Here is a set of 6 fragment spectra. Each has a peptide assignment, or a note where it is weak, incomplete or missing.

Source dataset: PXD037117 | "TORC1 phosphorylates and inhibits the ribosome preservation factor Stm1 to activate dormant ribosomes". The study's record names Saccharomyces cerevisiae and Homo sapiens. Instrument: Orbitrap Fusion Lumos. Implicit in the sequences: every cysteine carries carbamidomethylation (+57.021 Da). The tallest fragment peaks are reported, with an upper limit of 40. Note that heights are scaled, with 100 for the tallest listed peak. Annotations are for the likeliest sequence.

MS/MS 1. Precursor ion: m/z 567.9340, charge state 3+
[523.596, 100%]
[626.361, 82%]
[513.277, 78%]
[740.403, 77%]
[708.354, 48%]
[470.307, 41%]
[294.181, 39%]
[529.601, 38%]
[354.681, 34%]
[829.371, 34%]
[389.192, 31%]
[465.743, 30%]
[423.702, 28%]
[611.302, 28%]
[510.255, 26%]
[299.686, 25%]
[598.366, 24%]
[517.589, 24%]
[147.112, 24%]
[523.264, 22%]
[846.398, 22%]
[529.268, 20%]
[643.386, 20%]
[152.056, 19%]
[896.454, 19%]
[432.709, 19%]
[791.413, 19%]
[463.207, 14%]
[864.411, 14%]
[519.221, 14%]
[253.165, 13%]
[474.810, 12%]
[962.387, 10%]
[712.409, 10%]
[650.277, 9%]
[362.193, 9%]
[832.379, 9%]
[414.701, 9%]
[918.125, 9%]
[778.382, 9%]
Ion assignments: 147.112 y1 +K | 294.181 y2 +F | 510.255 y4 +SE | 611.302 y5 +T | 708.354 y6 +P | 354.681 y6++ | 962.387 y8 +SS[Phospho] | 513.277 b4 | 626.361 b5 +L | 740.403 b6 +N | 389.192 y7-H3PO4++ | 864.411 y8-H3PO4 | 432.709 y8-H3PO4++ | 253.165 b2-NH3 | 362.193 b6-NH3++ | 896.454 b8-H3PO4 | 598.366 a5 | 712.409 a6
Rank 1: LRENLNSS[Phospho]PTSEFK, probability 0.95

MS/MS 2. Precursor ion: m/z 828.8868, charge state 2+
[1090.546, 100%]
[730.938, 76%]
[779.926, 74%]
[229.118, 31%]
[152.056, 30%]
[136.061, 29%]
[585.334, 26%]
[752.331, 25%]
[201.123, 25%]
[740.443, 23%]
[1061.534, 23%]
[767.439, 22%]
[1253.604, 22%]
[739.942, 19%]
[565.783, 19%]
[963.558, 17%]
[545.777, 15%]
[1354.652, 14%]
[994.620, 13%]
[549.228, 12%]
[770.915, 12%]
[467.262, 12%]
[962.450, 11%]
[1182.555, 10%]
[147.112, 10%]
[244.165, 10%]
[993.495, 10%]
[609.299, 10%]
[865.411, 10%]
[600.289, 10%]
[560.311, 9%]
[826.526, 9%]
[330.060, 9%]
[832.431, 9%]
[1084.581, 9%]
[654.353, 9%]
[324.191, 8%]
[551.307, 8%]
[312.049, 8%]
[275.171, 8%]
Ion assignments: 147.112 y1 +K | 275.171 y2 +Q | 585.334 y5 +PNV | 752.331 y6 +S[Phospho] | 865.411 y7 +L | 1061.534 y9 +PV | 229.118 b2 +EV | 654.353 y6-H3PO4 | 767.439 y7-H3PO4 | 963.558 y9-H3PO4 | 565.783 y10-H3PO4++ | 609.299 y11-H3PO4++ | 324.191 b3-H2O | 201.123 a2
Rank 1: EVLSS[Phospho]PVLS[Phospho]PNVQK, probability 0.95; else EVLS[Phospho]SPVLS[Phospho]PNVQK, probability 0.05

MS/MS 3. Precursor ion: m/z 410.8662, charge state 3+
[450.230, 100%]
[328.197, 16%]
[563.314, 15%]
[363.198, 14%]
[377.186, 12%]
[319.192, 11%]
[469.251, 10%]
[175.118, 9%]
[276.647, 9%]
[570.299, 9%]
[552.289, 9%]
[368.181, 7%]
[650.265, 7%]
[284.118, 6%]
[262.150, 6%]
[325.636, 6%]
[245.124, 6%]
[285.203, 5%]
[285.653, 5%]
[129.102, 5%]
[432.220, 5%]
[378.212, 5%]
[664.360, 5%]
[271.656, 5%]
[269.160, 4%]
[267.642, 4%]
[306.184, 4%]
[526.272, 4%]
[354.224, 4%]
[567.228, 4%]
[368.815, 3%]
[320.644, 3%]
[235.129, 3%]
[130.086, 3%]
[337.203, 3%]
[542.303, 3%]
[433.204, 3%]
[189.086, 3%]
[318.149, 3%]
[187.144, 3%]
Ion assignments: 175.118 y1 +R | 262.150 y2 +S | 363.198 y3 +T | 450.230 y4 +S | 563.314 y5 +I | 664.360 y6 +T | 285.203 b2 +RK | 567.228 b4 +S[Phospho]D | 284.118 b4++ | 245.124 y2-NH3 | 432.220 y4-H2O | 433.204 y4-NH3 | 354.224 b3-H3PO4 | 469.251 b4-H3PO4 | 235.129 b4-H3PO4++ | 570.299 b5-H3PO4 | 650.265 b5-H2O | 285.653 b5-H3PO4++ | 325.636 b5-H2O++ | 189.086 internal ST
Rank 1: RKS[Phospho]DTISTSR, probability 0.99

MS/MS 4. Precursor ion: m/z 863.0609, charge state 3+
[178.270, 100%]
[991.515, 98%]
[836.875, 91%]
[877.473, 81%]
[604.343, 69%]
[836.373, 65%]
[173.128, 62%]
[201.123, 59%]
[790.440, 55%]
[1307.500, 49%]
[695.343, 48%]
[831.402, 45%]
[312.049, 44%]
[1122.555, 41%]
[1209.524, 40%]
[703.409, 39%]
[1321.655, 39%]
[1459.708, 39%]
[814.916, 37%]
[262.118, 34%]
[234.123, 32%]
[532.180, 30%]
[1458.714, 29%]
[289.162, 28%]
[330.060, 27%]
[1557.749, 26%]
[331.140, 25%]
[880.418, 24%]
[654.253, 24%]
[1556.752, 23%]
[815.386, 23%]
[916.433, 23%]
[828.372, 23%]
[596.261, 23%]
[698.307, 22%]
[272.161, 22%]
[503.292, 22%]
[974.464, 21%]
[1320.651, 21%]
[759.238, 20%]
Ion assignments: 289.162 y2 +NR | 503.292 y4 +TI | 604.343 y5 +T | 703.409 y6 +V | 790.440 y7 +S | 877.473 y8 +S | 991.515 y9 +N | 1122.555 y10 +M | 1320.651 y12 +PT | 836.373 y15++ +PSS[Phospho] | 201.123 b2 +TV | 272.161 b3 +A | 916.433 b10 | 695.343 y13-H3PO4++ | 828.372 b9-NH3 | 173.128 a2 | 836.875 y15++ isotope
Rank 1: TVAADQSATAPSS[Phospho]PTMNSSVTTINR, probability 0.95

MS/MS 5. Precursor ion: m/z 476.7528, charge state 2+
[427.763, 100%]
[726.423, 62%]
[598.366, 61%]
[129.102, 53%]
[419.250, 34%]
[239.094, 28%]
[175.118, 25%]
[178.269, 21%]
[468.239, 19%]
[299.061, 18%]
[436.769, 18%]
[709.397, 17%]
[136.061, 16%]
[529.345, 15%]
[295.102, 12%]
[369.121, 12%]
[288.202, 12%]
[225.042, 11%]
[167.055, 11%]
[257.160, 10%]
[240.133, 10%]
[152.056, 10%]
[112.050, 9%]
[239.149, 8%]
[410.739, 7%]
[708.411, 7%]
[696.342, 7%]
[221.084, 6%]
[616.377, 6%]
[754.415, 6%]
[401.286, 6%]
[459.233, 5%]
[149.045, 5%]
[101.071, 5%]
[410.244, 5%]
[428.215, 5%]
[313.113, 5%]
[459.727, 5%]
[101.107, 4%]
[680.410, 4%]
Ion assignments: 175.118 y1 +R | 288.202 y2 +L | 401.286 y3 +I | 529.345 y4 +Q | 696.342 y5 +S[Phospho] | 257.160 b2 +KQ | 598.366 y5-H3PO4 | 726.423 y6-H3PO4 | 239.149 b2-H2O | 240.133 b2-NH3 | 680.410 b6-H3PO4 | 101.107 a1 | 427.763 precursor-H3PO4++ | 468.239 precursor-NH3++ | 101.071 imm Q
Rank 1: KQS[Phospho]QILR, probability 0.99

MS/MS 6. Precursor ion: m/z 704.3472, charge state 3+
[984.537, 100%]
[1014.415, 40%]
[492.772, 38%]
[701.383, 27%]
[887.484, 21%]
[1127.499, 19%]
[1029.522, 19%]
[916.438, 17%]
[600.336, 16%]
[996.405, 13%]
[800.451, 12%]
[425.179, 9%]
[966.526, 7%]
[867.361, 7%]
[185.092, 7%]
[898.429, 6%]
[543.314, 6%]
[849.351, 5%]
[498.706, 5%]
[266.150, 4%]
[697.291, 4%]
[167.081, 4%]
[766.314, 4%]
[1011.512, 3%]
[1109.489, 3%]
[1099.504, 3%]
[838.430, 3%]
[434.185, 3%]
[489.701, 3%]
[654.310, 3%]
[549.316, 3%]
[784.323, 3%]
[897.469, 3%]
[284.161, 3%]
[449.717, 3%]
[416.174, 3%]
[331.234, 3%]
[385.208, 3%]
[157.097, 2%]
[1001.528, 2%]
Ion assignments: 331.234 y3 +ALK | 543.314 y5 +PD | 600.336 y6 +G | 701.383 y7 +T | 800.451 y8 +V | 887.484 y9 +S | 984.537 y10 +P | 492.772 y10++ | 549.316 y11++ +I | 697.291 b6 | 784.323 b7 +S | 1014.415 b9 +TE | 1127.499 b10 +I | 966.526 y10-H2O | 766.314 b7-H2O | 867.361 b8-H2O | 434.185 b8-H2O++ | 916.438 b9-H3PO4 | 996.405 b9-H2O | 498.706 b9-H2O++ | 1029.522 b10-H3PO4 | 1109.489 b10-H2O | 1099.504 a10 | 157.097 internal PS-CO | 167.081 internal PS-H2O | 185.092 internal PS | 266.150 internal PSV-H2O | 284.161 internal PSV | 385.208 internal PSVT
Rank 1: KISS[Phospho]SNSTEIPSVTGPDALK, probability 0.40; else KIS[Phospho]SSNSTEIPSVTGPDALK, probability 0.30; else KISSS[Phospho]NSTEIPSVTGPDALK, probability 0.25